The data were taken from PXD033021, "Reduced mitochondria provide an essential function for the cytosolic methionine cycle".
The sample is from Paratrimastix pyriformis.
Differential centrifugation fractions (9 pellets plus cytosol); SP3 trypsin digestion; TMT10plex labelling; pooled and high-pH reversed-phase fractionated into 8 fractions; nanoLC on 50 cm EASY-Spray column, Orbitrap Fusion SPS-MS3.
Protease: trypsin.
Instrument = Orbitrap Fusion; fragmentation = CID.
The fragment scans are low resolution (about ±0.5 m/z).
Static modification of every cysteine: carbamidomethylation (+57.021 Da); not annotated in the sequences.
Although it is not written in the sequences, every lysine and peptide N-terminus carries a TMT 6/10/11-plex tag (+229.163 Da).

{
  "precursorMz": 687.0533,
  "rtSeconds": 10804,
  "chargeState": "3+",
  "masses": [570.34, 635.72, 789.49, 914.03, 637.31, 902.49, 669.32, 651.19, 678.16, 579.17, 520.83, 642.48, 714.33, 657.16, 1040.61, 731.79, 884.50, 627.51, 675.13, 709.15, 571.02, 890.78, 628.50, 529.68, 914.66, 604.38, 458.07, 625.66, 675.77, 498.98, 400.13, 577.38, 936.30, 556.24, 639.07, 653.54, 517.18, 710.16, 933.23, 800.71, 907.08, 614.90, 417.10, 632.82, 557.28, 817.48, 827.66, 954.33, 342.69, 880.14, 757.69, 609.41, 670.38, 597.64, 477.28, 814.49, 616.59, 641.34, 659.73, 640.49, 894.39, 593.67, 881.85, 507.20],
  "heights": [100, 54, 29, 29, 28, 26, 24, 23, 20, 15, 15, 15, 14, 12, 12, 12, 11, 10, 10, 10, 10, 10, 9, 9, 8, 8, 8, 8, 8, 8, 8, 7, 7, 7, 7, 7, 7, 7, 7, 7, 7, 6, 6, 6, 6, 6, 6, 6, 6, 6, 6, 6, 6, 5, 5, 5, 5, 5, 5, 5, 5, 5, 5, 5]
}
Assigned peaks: 642.48 (y6), 789.49 (y7 +F), 902.49 (y8 +L), 627.51 (b4), 635.72 (b10(2+)), 914.03 (b15(2+)), 609.41 (b4-H2O), 1040.61 (b8-H2O), 520.83 (b8-H2O(2+)), 570.34 (b9-H2O(2+))
Putative peptide: QPTAWTGSVLFPQIATL 0.90
Formula: C94[13C]4H152N21[15N]O26 | Monoisotopic mass: 2058.1353 Da | Error: +1.4 ppm | Matched intensity: 39% | Cleavages seen: 5 of 16 | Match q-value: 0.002 | Cleavage: one end was not made by the enzyme